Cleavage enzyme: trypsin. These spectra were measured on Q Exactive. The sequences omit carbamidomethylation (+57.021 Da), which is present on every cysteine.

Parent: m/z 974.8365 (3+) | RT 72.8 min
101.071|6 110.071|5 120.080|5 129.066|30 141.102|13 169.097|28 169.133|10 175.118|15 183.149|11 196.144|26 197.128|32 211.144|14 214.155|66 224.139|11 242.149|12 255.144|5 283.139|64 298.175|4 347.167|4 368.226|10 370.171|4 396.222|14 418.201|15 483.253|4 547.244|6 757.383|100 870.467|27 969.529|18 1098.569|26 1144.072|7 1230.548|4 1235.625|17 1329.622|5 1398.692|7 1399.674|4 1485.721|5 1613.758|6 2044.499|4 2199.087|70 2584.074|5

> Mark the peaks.
mz,ion
175.12,y1 +R
347.17,y3 +GD
418.20,y4 +A
547.24,y5 +E
757.38,y7 +PI
870.47,y8 +I
969.53,y9 +V
1098.57,y10 +E
1235.63,y11 +H
1398.69,y12 +Y
1485.72,y13 +S
1613.76,y14 +Q
2199.09,y19
242.15,b2 +QI
224.14,b2-H2O
101.07,a1
214.16,a2
129.07,AG internal
141.10,PA-CO internal
169.10,PA internal
183.15,IP-CO internal
211.14,IP internal
283.14,PAN internal
298.18,LSP internal
396.22,IPAN internal
483.25,PANLS internal
110.07,immonium H
120.08,immonium F

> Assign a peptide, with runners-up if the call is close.
QIPANLSPLLFDQSYHEVIPIEAGDR
Assignment confidence: secure

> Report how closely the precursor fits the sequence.
The computed m/z is 974.8381; the error is therefore -1.6 ppm.

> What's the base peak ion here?
The peak at m/z 757.383 is assigned to y7, which represents the last 7 residues (PIEAGDR), charge 1+.

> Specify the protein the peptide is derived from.
Soluble ligand binding domain-containing protein (HMPREF9195_00262, A0AA87NN48, Treponema medium), residues 381 to 406.